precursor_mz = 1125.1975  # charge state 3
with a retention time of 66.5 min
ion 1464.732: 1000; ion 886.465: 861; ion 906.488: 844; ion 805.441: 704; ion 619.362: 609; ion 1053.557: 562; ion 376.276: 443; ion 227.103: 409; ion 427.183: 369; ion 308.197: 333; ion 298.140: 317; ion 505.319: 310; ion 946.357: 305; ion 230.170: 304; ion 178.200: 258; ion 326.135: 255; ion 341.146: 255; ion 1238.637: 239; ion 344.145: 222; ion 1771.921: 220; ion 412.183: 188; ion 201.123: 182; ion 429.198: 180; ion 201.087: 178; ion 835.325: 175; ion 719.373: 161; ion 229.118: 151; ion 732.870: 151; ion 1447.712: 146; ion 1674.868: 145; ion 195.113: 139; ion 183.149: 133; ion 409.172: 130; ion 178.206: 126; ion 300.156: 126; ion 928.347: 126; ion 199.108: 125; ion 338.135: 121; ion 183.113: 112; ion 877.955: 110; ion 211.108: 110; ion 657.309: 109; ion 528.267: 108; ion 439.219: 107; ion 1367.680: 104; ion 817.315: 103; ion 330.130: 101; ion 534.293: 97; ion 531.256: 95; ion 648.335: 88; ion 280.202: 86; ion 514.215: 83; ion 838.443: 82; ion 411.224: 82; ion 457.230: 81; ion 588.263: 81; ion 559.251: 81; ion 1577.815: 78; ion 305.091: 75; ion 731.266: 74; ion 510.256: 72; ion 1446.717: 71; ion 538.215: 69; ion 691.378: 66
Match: EVDLAEPEAESGC[+57.0215]SQPPLPENAFTWNEK[+229.1629] 99%
Modifications: carbamidomethylation on C13 and a TMT 6/10/11-plex tag on K28
Formula: C144[13C]4H222N35[15N]O52S
Error: +1.4 ppm
Share of listed intensity explained: 83%
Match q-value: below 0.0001
Observed mass: 3372.571 Da
Order taken from the database: E1-V2, P7-Q15, N21-A22
Peak annotations: 195.113 is internal PP; 199.108 is internal EP-CO; 201.087 is internal AE; 201.123 is a2; 211.108 is b2-H2O; 227.103 is internal EP; 229.118 is b2; 230.170 is intact tag; 298.140 is internal AEP; 300.156 is internal DLA; 305.091 is internal SGC[+57.0215]; 308.197 is internal PPL; 326.135 is b3-H2O; 330.130 is internal EAE; 341.146 is internal PEN; 344.145 is b3; 376.276 is y1; 411.224 is internal LAEP; 412.183 is internal PENA; 427.183 is internal AEPE; 429.198 is internal DLAE; 439.219 is b4-H2O; 457.230 is b4; 505.319 is y2; 510.256 is b5-H2O; 514.215 is internal PEAES; 528.267 is b5; 534.293 is internal PPLPE; 559.251 is internal PENAF; 619.362 is y3; 648.335 is internal PPLPEN; 657.309 is b6; 732.870 is y10^2+; 805.441 is y4; 877.955 is y13-NH3^2+; 886.465 is y13^2+; 906.488 is y5; 1053.557 is y6; 1238.637 is y8; 1367.680 is y9; 1446.717 is y10-H2O; 1447.712 is y10-NH3; 1464.732 is y10; 1577.815 is y11; 1674.868 is y12; 1771.921 is y13

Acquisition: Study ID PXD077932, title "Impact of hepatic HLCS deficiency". The sample analysed here came from Mus musculus. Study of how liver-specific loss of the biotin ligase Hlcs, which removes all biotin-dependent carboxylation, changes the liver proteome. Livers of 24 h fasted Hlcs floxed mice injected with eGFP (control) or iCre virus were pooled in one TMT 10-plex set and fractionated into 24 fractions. The sample: run type: fraction series; material: liver; genotype: Hlcs floxed; time: 24 h fasted; tmt mix: eGFP-injected control and iCre-injected Hlcs liver knockout; fraction: 21. The digesting enzyme was trypsin. The spectra come from Orbitrap Fusion Lumos, and fragmentation was by HCD.